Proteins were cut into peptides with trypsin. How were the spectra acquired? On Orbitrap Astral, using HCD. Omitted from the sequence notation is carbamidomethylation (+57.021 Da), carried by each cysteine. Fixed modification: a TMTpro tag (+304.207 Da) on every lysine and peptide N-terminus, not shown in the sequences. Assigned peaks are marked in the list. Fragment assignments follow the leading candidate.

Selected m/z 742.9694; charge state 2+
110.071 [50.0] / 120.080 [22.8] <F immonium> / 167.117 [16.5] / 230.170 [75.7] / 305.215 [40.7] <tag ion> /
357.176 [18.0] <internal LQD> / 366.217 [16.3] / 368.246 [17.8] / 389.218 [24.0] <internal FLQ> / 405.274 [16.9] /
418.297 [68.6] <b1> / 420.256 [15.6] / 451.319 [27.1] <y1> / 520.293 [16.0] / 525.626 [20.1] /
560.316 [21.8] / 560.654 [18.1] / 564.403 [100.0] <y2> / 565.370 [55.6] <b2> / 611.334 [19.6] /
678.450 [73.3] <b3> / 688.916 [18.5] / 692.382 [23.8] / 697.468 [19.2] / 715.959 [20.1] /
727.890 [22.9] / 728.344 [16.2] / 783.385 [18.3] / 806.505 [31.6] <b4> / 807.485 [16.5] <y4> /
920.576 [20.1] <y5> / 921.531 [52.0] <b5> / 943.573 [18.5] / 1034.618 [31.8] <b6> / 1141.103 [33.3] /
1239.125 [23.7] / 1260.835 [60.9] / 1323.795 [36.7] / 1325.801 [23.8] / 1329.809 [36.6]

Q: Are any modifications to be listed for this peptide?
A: The answer is no.

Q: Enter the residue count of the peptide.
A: Peptide length = 7 residues.

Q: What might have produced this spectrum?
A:
1) IFLQDIK, probability 99%

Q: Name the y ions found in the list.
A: y1, y2, y4 and y5.

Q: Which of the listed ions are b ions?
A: b1, b2, b3, b4, b5 and b6.

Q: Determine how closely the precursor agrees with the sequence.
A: From the calculated m/z, 742.9702, an error of -1.1 ppm follows.

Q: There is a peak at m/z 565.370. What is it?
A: The annotation at m/z 565.370 is b2, which stands for the first 2 residues (IF), charge 1+.